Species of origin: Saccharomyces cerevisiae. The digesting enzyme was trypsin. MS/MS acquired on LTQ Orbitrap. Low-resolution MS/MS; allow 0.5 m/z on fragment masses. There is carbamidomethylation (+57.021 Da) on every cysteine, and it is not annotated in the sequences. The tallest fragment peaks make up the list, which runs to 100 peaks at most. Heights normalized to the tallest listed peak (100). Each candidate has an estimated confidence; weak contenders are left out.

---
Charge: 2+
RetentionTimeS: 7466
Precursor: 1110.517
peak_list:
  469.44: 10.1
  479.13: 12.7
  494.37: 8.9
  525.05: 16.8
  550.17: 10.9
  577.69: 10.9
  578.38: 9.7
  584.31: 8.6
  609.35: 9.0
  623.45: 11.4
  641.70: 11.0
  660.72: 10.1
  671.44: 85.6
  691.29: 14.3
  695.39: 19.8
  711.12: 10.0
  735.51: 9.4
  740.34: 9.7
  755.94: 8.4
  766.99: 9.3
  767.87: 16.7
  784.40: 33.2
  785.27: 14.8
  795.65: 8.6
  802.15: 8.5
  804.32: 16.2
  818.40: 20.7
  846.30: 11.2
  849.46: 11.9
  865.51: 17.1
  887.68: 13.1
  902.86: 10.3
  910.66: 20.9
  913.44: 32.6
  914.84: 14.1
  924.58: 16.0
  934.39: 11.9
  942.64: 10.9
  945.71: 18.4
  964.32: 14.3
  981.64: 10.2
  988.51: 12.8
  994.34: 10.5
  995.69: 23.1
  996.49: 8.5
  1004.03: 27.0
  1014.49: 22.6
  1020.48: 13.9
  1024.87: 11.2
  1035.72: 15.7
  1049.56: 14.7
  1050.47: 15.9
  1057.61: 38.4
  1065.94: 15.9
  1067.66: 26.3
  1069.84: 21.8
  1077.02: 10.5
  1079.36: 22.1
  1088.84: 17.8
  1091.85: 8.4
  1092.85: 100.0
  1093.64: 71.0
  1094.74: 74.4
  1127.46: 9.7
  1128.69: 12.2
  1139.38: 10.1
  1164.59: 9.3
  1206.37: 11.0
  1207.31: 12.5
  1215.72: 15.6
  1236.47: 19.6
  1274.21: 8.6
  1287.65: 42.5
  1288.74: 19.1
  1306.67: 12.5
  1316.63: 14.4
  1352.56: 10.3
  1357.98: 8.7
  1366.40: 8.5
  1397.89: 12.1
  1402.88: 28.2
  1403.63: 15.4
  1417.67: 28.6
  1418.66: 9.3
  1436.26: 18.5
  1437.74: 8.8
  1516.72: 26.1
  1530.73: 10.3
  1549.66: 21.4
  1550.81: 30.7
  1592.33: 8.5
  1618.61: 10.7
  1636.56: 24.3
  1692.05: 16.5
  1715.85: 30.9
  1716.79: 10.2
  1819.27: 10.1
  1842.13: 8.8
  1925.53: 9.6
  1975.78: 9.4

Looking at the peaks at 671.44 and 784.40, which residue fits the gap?
The match is leucine or isoleucine (L/I): gap 112.96, residue mass 113.08.

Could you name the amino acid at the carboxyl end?
R, arginine.

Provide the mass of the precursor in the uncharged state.
Taking the proton mass 1.00728 off the m/z and then multiplying by 2 gives 2219.019 Da.

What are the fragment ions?
- y3 +FFR, 469.44
- y4 +D, 584.31
- y5 +S, 671.44
- y6 +L, 784.40
- y7 +E, 913.44
- y8 +T, 1014.49
- y9 +I, 1127.46
- y10 +C, 1287.65
- y14, 1715.85
- y16(2+) +YQ, 1004.03
- b7, 818.40
- b10 +DCI, 1206.37
- b13 +TEL, 1549.66
- b14 +S, 1636.56
- y6+i, 785.27
- y10+i, 1288.74
- y14+i, 1716.79

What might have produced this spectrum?
NVYQAEIDCITELSDFFR (confidence 99%)

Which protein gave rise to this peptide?
Delta-1-pyrroline-5-carboxylate dehydrogenase, mitochondrial (PUT2, P07275), residues 154 to 171.

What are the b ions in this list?
b7, b10, b13 and b14.

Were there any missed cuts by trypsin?
Missed cleavages: none.

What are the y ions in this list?
y3, y4, y5, y6, y7, y8, y9, y10, y14 and y16.